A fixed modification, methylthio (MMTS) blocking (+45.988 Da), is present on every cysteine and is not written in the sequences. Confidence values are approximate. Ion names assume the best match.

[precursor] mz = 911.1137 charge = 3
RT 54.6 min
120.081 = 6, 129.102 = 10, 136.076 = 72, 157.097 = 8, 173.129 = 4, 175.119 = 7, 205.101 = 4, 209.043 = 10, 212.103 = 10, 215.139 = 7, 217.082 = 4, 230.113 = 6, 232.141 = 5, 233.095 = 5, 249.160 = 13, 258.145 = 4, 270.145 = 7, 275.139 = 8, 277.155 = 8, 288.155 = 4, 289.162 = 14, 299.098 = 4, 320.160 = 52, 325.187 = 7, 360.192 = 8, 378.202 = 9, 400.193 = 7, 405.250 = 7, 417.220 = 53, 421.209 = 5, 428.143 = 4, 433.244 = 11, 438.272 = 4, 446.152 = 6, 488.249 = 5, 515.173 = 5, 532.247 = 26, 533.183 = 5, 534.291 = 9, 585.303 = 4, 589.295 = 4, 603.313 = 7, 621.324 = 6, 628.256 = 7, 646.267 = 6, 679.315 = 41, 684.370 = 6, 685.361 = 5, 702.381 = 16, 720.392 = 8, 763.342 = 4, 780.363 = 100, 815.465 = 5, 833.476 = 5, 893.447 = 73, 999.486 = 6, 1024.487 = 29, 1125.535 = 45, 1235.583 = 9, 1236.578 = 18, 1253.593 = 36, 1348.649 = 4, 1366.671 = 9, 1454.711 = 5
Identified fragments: 175.12 [y1]; 232.14 [y2]; 289.16 [y3]; 417.22 [y4]; 532.25 [y5]; 679.32 [y6]; 780.36 [y7]; 893.45 [y8]; 1024.49 [y9]; 1125.54 [y10]; 1253.59 [y11]; 1366.67 [y12]; 157.10 [b2]; 320.16 [b3]; 433.24 [b4]; 534.29 [b5]; 621.32 [b6]; 720.39 [b7]; 833.48 [b8]; 400.19 [y4-17]; 763.34 [y7-17]; 1235.58 [y11-18]; 1236.58 [y11-17]; 603.31 [b6-18]; 702.38 [b7-18]; 815.47 [b8-18]; 129.10 [a2]; 405.25 [a4]; 205.10 [int(TM-28)]; 212.10 [int(QT-18)]; 215.14 [int(IT)]; 217.08 [int(SE)]; 230.11 [int(QT)]; 233.10 [int(TM)]; 249.16 [int(YI-28)]; 270.15 [int(TSV-18)]; 277.16 [int(YI)]; 288.16 [int(TSV)]; 360.19 [int(YIT-18)]; 378.20 [int(YIT)]; 446.15 [int(SEDN)]; 120.08 [immonium F]; 136.08 [immonium Y]
Top candidate: GVYITSVLSEDNSIQTMITFDQGGR - very high
PTMs: none | Elemental formula: C117H187N31O42S | Error: +0.8 ppm | Share of listed intensity explained: 87% | Cleavages seen: 19 of 24 | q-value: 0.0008 | Order not fixed by the main ion series: G1-V2, S9-S13

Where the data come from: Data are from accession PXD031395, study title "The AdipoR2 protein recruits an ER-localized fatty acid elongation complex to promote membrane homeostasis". Organisms in this study: Caenorhabditis elegans and Homo sapiens. Conditions of this sample: strain: HEK293; material: cells; extract: anti-HA immunoprecipitate; method: Q Exactive HF, HCD. Cleavage enzyme: trypsin. The experiment used HCD for fragmentation.